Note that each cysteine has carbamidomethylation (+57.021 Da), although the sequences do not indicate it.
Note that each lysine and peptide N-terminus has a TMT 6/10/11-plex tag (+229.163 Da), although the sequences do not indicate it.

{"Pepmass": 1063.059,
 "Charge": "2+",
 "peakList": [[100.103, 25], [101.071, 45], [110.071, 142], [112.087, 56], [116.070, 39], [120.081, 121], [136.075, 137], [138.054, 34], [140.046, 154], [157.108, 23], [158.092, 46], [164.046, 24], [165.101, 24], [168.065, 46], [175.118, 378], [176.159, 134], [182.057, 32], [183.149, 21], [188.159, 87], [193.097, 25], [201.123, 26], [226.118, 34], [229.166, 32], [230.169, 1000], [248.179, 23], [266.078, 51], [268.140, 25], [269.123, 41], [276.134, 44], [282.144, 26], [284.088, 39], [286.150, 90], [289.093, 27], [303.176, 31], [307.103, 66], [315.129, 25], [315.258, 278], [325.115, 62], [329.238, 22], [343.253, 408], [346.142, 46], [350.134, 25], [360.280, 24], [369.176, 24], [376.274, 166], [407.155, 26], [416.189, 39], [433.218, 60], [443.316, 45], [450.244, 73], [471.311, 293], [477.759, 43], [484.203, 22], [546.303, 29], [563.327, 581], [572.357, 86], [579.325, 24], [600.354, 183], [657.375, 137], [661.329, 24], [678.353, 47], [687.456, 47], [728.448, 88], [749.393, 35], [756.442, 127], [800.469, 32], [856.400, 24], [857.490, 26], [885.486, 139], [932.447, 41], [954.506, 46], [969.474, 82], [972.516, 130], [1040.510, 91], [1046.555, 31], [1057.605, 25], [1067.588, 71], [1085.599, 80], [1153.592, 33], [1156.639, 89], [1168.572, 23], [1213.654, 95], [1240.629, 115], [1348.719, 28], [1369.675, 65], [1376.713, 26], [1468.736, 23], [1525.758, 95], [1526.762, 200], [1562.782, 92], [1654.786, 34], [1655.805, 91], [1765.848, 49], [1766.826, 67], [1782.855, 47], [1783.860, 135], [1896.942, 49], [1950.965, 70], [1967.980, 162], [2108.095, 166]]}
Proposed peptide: IQEGVESLAGYADIFQR - high
Formula: C92[13C]4H150N23[15N]O30
Intensity explained: 68%
Bonds covered: 16 of 16
Neutral mass: 2124.103 Da
Residues the ladder does not order: none
Fragment assignments: 101.071 (imm. Q), 112.087 (imm. R-NH3), 120.081 (imm. F), 136.075 (imm. Y), 157.108 (y1-H2O+), 158.092 (y1-NH3+), 175.118 (y1+), 201.123 (int. SL), 230.169 (tag ion), 276.134 (int. FQ), 286.150 (y2-NH3+), 303.176 (y2+), 315.129 (int. QEG), 315.258 (a1+), 343.253 (b1+), 350.134 (int. YAD), 407.155 (int. GYAD), 433.218 (y3-NH3+), 443.316 (a2+), 450.244 (y3+), 471.311 (b2+), 546.303 (y4-NH3+), 563.327 (y4+), 572.357 (a3+), 600.354 (b3+), 657.375 (b4+), 661.329 (y5-NH3+), 678.353 (y5+), 728.448 (a5+), 749.393 (y6+), 756.442 (b5+), 857.490 (a6+), 885.486 (b6+), 954.506 (b7-H2O+), 969.474 (y8+), 972.516 (b7+), 1040.510 (y9+), 1057.605 (a8+), 1067.588 (b8-H2O+), 1085.599 (b8+), 1153.592 (y10+), 1156.639 (b9+), 1213.654 (b10+), 1240.629 (y11+), 1348.719 (a11+), 1369.675 (y12+), 1376.713 (b11+), 1468.736 (y13+), 1525.758 (y14+), 1562.782 (b13+), 1654.786 (y15+), 1782.855 (y16+)

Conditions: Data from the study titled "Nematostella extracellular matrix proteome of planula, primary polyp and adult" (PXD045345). This one is from Nematostella vectensis. Sample details: material: decellularized mesoglea (extracellular matrix). The digest was prepared with trypsin. The measurements were made on Q Exactive.